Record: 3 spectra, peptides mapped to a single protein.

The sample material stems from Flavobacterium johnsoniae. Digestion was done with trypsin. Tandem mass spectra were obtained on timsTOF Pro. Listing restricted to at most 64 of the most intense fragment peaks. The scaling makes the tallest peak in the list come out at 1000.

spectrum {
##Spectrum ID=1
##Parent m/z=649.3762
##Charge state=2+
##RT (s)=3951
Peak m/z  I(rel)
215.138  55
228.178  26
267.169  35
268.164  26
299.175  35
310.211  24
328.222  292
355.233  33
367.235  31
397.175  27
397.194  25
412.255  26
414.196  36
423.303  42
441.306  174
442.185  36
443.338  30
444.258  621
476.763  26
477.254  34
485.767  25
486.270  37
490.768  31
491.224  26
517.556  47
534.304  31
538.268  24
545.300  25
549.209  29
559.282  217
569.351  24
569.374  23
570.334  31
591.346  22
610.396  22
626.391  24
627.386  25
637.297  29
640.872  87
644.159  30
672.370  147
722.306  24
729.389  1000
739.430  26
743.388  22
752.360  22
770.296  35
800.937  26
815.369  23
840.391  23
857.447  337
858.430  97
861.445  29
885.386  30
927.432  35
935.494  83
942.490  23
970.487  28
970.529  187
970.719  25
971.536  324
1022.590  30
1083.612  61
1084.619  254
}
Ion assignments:
- 444.26: y4
- 559.28: y5
- 672.37: y6
- 729.39: y7
- 857.45: y8
- 970.53: y9
- 485.77: y9^2
- 1083.61: y10
- 215.14: b2
- 328.22: b3
- 441.31: b4
- 569.37: b5
- 626.39: b6
- 1022.59: b10
- 476.76: y9-H2O^2
- 477.25: y9-NH3^2
- 310.21: b3-H2O
- 423.30: b4-H2O
- 640.87: precursor-NH3^2
- 355.23: int. ILQ
- 412.26: int. ILQG
- 414.20: int. QGLD
Peptide call: TIILQGLDPATR - high, 99%

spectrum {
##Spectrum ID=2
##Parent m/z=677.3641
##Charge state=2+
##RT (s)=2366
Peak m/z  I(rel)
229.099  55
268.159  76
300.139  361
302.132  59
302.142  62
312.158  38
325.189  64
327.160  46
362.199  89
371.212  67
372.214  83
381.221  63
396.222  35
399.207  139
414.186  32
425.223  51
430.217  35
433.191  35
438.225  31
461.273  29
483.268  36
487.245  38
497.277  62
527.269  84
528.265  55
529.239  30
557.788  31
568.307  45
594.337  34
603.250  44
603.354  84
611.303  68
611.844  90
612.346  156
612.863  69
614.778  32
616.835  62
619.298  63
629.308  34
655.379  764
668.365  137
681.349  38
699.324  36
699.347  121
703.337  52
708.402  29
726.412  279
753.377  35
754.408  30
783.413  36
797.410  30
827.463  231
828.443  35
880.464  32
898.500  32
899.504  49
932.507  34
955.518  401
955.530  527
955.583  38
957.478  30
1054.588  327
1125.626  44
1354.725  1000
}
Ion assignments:
- 362.20: y4
- 461.27: y5
- 655.38: y7
- 726.41: y8
- 827.46: y9
- 898.50: y10
- 955.52: y11
- 1054.59: y12
- 1125.63: y13
- 611.84: y14^2
- 229.10: b2
- 300.14: b3
- 399.21: b4
- 527.27: b6
- 699.35: b8
- 708.40: y8-H2O
- 438.23: b5-H2O
- 681.35: b8-H2O
- 371.21: a4
- 668.37: precursor-H2O^2
- 325.19: int. PAVG
- 396.22: int. PAVGA
Peptide call: MPAVGATAPPVGSAK - high, 99%

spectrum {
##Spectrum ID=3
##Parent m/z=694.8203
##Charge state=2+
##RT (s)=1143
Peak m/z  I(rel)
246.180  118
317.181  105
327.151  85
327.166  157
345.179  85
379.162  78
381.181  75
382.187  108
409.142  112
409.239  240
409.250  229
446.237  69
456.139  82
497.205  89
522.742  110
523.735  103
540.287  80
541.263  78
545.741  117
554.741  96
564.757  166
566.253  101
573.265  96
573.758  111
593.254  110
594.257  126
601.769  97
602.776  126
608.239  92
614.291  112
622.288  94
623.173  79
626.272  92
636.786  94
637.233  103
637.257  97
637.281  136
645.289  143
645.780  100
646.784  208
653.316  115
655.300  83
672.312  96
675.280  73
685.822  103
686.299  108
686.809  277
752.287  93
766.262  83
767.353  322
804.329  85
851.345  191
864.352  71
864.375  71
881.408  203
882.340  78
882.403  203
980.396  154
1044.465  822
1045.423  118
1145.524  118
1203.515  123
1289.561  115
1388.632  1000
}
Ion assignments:
- 246.18: y2
- 409.25: y3
- 653.32: y5
- 767.35: y6
- 881.41: y7
- 1044.47: y8
- 522.74: y8^2
- 1145.52: y9
- 573.27: y9^2
- 601.77: y10^2
- 1289.56: y11
- 645.29: y11^2
- 345.18: b4
- 622.29: b6
- 851.35: b8
- 980.40: b9
- 864.38: y7-NH3
- 564.76: y9-NH3^2
- 593.25: y10-NH3^2
- 327.17: b4-H2O
- 317.18: a4
- 685.82: precursor-H2O^2
- 686.30: precursor-NH3^2
- 1388.63: precursor
- 379.16: int. TYN
Peptide call: VSGTYNNDEYVK - high, 99%

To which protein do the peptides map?
DUF4369 domain-containing protein (SAMN05444388_107100, A0A1M5QN41).

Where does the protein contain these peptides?
TIILQGLDPATR (39-50), VSGTYNNDEYVK (111-122), MPAVGATAPPVGSAK (239-253).

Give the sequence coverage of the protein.
The covered part amounts to 39 of 253 residues (15%).